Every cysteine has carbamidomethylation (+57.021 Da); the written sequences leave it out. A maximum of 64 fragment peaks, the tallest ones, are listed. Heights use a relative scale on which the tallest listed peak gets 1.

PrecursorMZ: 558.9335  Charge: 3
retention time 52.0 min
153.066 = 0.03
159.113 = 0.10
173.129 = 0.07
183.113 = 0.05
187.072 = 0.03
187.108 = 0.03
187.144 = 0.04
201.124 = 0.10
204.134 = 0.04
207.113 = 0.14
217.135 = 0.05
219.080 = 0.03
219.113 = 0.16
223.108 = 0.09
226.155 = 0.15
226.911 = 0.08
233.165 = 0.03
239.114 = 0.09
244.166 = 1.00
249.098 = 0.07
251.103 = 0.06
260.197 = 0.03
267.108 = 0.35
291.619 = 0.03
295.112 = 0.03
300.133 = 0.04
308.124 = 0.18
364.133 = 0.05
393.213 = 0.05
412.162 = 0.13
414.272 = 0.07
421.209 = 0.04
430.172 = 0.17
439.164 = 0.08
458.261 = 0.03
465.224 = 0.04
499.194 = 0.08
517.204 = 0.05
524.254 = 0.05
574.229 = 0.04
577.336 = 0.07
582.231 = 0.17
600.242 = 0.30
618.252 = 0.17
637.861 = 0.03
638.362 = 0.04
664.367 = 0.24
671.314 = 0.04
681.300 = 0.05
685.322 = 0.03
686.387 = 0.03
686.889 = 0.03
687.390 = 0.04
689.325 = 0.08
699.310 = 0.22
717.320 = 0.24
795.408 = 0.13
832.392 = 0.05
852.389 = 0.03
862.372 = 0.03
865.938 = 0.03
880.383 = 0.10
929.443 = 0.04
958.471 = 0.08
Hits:
1. HEYSTVYMSYGIPK (confidence 99%)
Theoretical neutral mass: 1673.7759 Da
Mass error: +1.6 ppm
Cleavages seen: 10 of 13
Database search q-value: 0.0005
Order not fixed by the main ion series: H1-E2, G11-I12, P13-K14
Ion assignments:
m/z 244.17: y2
m/z 414.27: y4
m/z 577.34: y5
m/z 664.37: y6
m/z 795.41: y7
m/z 958.47: y8
m/z 267.11: b2
m/z 430.17: b3
m/z 517.20: b4
m/z 618.25: b5
m/z 717.32: b6
m/z 880.38: b7
m/z 226.16: y2-H2O
m/z 249.10: b2-H2O
m/z 412.16: b3-H2O
m/z 499.19: b4-H2O
m/z 600.24: b5-H2O
m/z 699.31: b6-H2O
m/z 862.37: b7-H2O
m/z 239.11: a2
m/z 689.33: a6
m/z 852.39: a7
m/z 173.13: int(TV-CO)
m/z 183.11: int(TV-H2O)
m/z 201.12: int(TV)
m/z 219.08: int(MS)
m/z 223.11: int(YS-CO)
m/z 251.10: int(YS)
m/z 295.11: int(YM)
m/z 308.12: int(SYG)
m/z 421.21: int(SYGI)
m/z 439.16: int(MSYG)

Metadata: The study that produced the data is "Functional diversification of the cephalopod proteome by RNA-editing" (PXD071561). The sample analysed here came from Doryteuthis pealeii. The protease used was trypsin. Fragmentation: HCD; instrument: Orbitrap Exploris 480.